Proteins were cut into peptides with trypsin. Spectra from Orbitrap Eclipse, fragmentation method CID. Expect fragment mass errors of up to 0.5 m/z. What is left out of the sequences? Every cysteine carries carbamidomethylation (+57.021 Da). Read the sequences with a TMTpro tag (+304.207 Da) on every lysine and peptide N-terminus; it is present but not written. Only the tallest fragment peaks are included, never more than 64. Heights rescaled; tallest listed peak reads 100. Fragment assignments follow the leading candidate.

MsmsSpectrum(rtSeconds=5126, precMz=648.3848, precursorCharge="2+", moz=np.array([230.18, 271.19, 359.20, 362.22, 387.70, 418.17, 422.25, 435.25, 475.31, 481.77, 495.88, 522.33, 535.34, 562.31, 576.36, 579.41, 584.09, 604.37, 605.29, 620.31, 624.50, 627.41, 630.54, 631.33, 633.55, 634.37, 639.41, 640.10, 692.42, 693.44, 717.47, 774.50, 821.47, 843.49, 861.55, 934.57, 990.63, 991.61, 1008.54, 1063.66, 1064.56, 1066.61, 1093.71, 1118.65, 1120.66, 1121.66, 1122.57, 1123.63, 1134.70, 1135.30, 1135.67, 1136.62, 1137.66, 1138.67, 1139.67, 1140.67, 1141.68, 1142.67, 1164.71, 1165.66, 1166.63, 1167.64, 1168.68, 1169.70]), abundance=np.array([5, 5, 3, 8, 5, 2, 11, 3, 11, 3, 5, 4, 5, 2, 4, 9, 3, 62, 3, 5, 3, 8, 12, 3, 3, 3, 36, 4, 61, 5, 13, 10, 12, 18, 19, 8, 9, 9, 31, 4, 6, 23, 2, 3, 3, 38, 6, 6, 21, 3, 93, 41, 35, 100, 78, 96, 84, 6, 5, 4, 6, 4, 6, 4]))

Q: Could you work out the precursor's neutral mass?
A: M = (m/z − 1.00728) × 2 = 1294.755 Da.

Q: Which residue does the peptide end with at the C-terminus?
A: R (arginine).

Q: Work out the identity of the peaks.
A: y3 435.25; y4 522.33; y5 579.41; y6 692.42; y7 821.47; y8 934.57; b1 362.22; b2 475.31; b3 604.37; b4 717.47; b5 774.50; b6 861.55; b7 1008.54; b8 1121.66; y2-NH3 271.19; y3-NH3 418.17; y5-NH3 562.31; b6-H2O 843.49; b7-H2O 990.63; a3 576.36; a8 1093.71; precursor-H2O++ 639.41; b3 isotope 605.29; y6 isotope 693.44; b8 isotope 1122.57

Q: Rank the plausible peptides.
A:
  GLELGSFIR | high

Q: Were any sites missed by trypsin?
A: There are none.

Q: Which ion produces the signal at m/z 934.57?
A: The signal at m/z 934.57 corresponds to y8, namely the last 8 residues (LELGSFIR), charge 1+.